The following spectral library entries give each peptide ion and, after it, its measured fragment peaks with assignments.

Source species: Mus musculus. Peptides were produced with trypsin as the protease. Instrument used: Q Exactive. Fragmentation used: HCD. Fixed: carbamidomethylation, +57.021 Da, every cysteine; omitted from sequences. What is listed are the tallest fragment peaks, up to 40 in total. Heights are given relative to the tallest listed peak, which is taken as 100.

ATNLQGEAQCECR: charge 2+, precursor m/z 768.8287
111.897 3
117.739 4
128.327 4
145.097 4 a2
155.081 10 b2-H2O
173.091 7 b2
175.119 7 y1
179.692 4
200.139 7 internal NL-CO
205.379 5
205.389 70
216.097 5 internal TN
228.134 9 internal NL
269.124 19 b3-H2O
287.134 40 b3
302.870 7
329.182 5 internal TNL
335.149 14 y2
337.187 4
355.197 6
356.193 4 internal NLQ
372.223 14 a4
400.219 17 b4
464.191 4 y3
493.241 4
518.460 5
537.662 4
560.219 7 y9-H2O++
624.222 14 y4
752.279 15 y5
823.317 34 y6
952.359 11 y7
992.351 4 y8-NH3
1009.381 100 y8
1119.428 4 y9-H2O
1120.414 15 y9-NH3
1137.442 41 y9
1166.536 4
1250.530 9 y10
1364.569 4 y11
Assignment confidence: 99%

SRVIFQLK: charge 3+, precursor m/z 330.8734
69.070 9
70.065 5
72.081 22 imm(V)
84.045 7 imm(Q-NH3)
84.081 14 imm(K-NH3)
86.097 100 imm(L/I)
101.071 4 imm(Q)
104.107 4
120.080 79 imm(F)
129.102 21 y1-H2O
130.086 14 y1-NH3
136.075 5
147.112 28 y1
157.133 3
165.102 9
196.144 7
197.127 5
204.861 5
204.873 10
214.154 3
214.652 22
224.139 5
227.113 28 b2-NH3
242.185 3 y2-H2O
244.140 50 b2
259.107 4
260.196 20 y2
276.133 21 internal FQ
315.213 22 a3
342.224 4
343.208 48 b3
360.234 8
370.244 9 y3-H2O
371.227 17 y3-NH3
388.253 5 y3
389.218 3 internal IFQ
428.297 15 a4
456.292 26 b4
500.285 5
535.323 19 y4
Assignment confidence: 99%

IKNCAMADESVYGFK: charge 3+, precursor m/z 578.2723
120.080 37 imm(F)
129.102 100 y1-H2O
130.086 27 y1-NH3
136.075 41 imm(Y)
141.065 12
147.112 46 y1
159.075 12 internal AD-CO
159.091 18
159.112 19 internal SV-CO
171.075 10
175.118 20
187.070 13 internal AD
187.107 13 internal SV
217.081 14 internal ES
221.091 9 internal YG
245.076 18 internal DE
275.080 24 internal NC
280.153 30
294.180 24 y2
302.864 10
302.885 32
314.097 10 internal DES-H2O
332.108 9 internal DES
346.117 33 internal NCA
351.201 53 y3
474.210 10 internal KNCA
477.158 9 internal NCAM
502.206 11
514.265 92 y4
587.295 17 b5
613.334 26 y5
686.689 9
686.763 12
700.365 58 y6
718.335 15 b6
791.315 13
811.395 10 y7-H2O
829.406 29 y7
944.431 31 y8
1015.468 24 y9
Assignment confidence: 99%